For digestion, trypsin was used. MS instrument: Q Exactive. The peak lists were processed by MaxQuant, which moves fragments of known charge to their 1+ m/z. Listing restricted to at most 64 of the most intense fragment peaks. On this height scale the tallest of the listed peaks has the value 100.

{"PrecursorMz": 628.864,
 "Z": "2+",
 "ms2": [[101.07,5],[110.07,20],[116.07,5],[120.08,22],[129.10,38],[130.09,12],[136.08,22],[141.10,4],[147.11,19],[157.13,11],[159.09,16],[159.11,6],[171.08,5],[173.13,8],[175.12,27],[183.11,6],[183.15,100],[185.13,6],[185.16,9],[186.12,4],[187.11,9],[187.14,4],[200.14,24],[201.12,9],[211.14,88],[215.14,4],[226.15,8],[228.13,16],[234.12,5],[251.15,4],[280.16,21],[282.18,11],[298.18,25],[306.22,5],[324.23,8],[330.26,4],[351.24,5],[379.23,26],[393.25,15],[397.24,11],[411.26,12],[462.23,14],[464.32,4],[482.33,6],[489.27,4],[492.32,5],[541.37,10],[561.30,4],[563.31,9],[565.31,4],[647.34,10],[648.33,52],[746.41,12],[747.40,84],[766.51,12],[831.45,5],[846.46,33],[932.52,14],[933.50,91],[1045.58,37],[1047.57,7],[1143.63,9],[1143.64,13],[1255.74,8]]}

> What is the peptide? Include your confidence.
LPISVVSVSAQ(+0.98)R
Reliability: 95%
Next best: none

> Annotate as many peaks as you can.
int SV-CO (159.11), int IS-CO (173.13), y1 (175.12), int IS-H2O (183.11), a2 (183.15), int SV (187.11), int IS (201.12), b2 (211.14), int PIS-H2O (280.16), int PIS (298.18), b3-H2O (306.22), b3 (324.23), b4-H2O (393.25), int PISV (397.24), b4 (411.26), y4 (462.23), b5-H2O (492.32), y5 (561.30), y11-H2O(2+) (563.31), y6 (648.33), y7 (747.40), y8 (846.46), y9 (933.50), y11 (1143.64)

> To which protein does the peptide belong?
Ribosomal 40S subunit protein S17B (DASC09_033100, A0AAV5QN69, Saccharomycopsis crataegensis), residues 117 to 128.

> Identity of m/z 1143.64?
That's y11 at m/z 1143.64, in other words the last 11 residues (PISVVSVSAQR), charge 1+.